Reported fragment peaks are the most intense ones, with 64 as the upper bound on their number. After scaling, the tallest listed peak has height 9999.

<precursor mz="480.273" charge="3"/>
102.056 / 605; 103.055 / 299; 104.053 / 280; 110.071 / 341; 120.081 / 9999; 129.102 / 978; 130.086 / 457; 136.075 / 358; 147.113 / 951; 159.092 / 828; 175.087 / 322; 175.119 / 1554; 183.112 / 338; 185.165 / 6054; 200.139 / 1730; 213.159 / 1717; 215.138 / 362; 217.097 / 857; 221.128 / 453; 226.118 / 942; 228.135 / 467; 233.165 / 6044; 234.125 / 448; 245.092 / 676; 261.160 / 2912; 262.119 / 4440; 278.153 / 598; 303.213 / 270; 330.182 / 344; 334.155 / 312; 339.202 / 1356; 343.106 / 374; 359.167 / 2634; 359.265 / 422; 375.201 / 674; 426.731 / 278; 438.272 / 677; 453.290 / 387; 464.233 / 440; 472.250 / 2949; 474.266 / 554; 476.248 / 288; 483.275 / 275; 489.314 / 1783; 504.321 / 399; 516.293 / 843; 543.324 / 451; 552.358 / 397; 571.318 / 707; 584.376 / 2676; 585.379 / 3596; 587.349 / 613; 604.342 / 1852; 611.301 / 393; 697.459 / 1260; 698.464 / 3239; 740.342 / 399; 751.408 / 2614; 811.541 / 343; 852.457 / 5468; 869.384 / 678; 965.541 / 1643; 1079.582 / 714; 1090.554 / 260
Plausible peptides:
- VLFNITFDSVKR [99%]
Elemental formula: C67H107N17O18
Bonds covered: 9 of 11
Species: Mus musculus
Observed mass: 1437.797 Da
Ions assigned: 120.08: Imm-F | 175.12: y1 | 185.17: a2 | 200.14: internal NI-CO | 213.16: b2 | 215.14: internal IT | 228.14: internal NI | 233.17: internal LF-CO | 234.13: internal FN-CO | 261.16: internal LF | 262.12: internal FN | 303.21: y2 | 375.20: internal LFN | 426.73: y7²⁺ | 474.27: b4 | 476.25: internal FNIT | 483.28: y8²⁺ | 489.31: y4 | 587.35: b5 | 604.34: y5 | 751.41: y6 | 852.46: y7 | 965.54: y8 | 1079.58: y9

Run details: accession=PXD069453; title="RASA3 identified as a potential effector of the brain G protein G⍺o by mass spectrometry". The biological material was derived from Mus musculus. Recorded for this sample: material: whole brain lysate immunoprecipitate; treatment: anti-Gαo IP, GDP; dose: 100 µM nucleotide; extract: gel plug in-gel tryptic digest. enzyme=trypsin. Instrument: Q Exactive Plus.